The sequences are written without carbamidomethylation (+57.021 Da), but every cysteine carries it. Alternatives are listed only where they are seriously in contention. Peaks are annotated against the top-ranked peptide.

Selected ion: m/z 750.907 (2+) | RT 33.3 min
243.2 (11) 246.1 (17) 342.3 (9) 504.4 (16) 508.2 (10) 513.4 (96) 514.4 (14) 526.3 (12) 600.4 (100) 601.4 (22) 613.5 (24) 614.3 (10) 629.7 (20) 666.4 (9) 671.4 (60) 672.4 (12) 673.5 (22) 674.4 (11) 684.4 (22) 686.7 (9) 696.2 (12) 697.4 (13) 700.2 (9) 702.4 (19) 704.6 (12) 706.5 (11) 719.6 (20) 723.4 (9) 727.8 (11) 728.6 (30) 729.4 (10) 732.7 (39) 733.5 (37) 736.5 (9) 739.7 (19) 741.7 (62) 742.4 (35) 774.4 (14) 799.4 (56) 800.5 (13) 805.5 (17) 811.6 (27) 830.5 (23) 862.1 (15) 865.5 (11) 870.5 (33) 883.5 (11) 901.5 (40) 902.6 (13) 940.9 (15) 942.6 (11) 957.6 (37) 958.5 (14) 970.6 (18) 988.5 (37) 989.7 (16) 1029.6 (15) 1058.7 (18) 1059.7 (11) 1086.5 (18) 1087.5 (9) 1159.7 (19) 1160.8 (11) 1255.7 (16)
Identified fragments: 246.1: y2 +AR, 513.4: y5 +PAV, 600.4: y6 +S, 671.4: y7 +A, 799.4: y8 +Q, 870.5: y9 +A, 957.6: y10 +S, 1058.7: y11 +T, 1159.7: y12 +T, 243.2: b2 +IE, 342.3: b3 +V, 702.4: b7, 830.5: b8 +Q, 901.5: b9 +A, 988.5: b10 +S, 1255.7: b13 +PAV, 526.3: b5-H2O, 613.5: b6-H2O, 684.4: b7-H2O, 883.5: b9-H2O, 970.6: b10-H2O, 741.7: precursor-H2O++, 514.4: y5 M+1, 601.4: y6 M+1, 614.3: b6-H2O M+1, 672.4: y7 M+1, 800.5: y8 M+1, 902.6: b9 M+1, 958.5: y10 M+1, 989.7: b10 M+1, 1059.7: y11 M+1, 1160.8: y12 M+1
Candidates:
1. IEVTTSAQASPAVAR (near certain, 99%)
Mods: none
Monoisotopic mass: 1499.7944 Da
Matched intensity: 63%
Bonds covered: 10 of 14
Organism: Cutibacterium granulosum

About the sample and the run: Sample from Cutibacterium granulosum DSM 20700. Digest: trypsin. Fragmentation was carried out by CID, with Orbitrap Fusion Lumos as the instrument. MS2 resolution: low (0.5 m/z tolerance).